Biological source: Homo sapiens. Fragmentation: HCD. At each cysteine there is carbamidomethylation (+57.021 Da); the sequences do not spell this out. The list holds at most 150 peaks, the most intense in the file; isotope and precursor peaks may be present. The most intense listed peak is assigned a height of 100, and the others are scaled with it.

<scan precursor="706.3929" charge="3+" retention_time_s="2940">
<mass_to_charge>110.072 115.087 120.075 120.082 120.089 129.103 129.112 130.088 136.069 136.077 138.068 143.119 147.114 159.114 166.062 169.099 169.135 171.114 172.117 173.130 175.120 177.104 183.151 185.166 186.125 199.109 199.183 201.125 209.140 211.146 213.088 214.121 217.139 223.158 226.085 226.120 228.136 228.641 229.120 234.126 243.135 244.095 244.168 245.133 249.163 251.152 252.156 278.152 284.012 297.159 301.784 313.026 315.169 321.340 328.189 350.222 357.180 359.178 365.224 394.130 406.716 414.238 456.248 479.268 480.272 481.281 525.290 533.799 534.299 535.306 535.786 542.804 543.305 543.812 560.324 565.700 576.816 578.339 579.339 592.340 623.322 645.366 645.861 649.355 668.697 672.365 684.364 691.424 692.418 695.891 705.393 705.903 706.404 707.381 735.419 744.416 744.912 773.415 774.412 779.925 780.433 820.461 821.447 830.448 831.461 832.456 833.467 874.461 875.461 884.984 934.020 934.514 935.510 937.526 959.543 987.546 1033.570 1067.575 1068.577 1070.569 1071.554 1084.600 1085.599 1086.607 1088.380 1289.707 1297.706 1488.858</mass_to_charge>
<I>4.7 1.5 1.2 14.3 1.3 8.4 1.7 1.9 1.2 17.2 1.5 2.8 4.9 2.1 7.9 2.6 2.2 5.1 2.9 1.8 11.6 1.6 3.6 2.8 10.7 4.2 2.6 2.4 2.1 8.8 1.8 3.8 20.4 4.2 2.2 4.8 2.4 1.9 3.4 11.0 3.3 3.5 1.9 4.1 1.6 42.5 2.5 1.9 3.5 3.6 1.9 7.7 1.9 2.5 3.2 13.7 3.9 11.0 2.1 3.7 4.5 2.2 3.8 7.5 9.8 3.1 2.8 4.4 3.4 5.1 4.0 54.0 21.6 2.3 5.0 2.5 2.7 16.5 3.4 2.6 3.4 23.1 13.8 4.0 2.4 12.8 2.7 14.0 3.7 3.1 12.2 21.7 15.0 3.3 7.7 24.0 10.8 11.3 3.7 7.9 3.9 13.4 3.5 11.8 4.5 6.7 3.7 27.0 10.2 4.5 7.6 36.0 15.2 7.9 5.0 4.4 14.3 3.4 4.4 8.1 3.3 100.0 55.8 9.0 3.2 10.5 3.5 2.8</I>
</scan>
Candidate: LHVEVLENVPLTTHNFVR
Confidence in the match: 0.99
PTMs: none
Formula: C96H153N27O27
Calculated mass: 2116.1429 Da
Mass error: +6.6 ppm
Explained intensity: 59%
Bond coverage: 15 of 17
Protein's organism: Homo sapiens
Neutral mass: 2116.157 Da
Fragment ions:
immonium H 110.072
immonium F 120.082
y1 175.120
internal-PL-CO 183.151
internal-NV-CO 186.125
internal-VE-CO 201.125
internal-PL 211.146
internal-NV 214.121
a2 223.158
internal-EN-H2O 226.085
internal-VE 229.120
internal-LE 243.135
internal-EN 244.095
b2 251.152
b2 isotope 252.156
internal-VEV 328.189
b3 350.222
internal-LEN 357.180
internal-VLEN 456.248
b4 479.268
y9-H2O++ 533.799
y9-H2O++ isotope 534.299
y4 535.306
y9++ 542.804
y9++ isotope 543.305
y9++ 2nd isotope 543.812
b5-H2O 560.324
b5 578.339
b5 isotope 579.339
y10++ 592.340
y11++ 649.355
y17+++ 668.697
y5 672.365
b6 691.424
y6 773.415
y6 isotope 774.412
b7 820.461
y7 874.461
y7 isotope 875.461
y16++ 934.020
b8 934.514
b8 isotope 935.510
y8 987.546
b9 1033.570
y9-NH3 1067.575
y9-NH3 isotope 1068.577
y9 1084.600
y9 isotope 1085.599
y9 2nd isotope 1086.607
y11 1297.706